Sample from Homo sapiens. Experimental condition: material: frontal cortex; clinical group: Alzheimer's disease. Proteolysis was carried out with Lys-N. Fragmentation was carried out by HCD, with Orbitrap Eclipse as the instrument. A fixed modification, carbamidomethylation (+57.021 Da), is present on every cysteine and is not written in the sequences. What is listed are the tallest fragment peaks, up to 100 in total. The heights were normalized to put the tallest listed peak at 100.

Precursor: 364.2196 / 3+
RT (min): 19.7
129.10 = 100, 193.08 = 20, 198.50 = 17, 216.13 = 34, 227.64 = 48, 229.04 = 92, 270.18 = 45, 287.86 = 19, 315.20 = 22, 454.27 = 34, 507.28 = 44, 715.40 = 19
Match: KKVDISKVSS - high
Protein's organism: Homo sapiens; Neutral mass: 1089.637 Da; Order not fixed by the main ion series: V3-I5, S6-V8
Annotated peaks: 193.08 [y2] | 507.28 [y5] | 129.10 [b2^2] | 454.27 [b4-NH3] | 227.64 [b4-NH3^2] | 216.13 [internal-SK] | 315.20 [internal-SKV]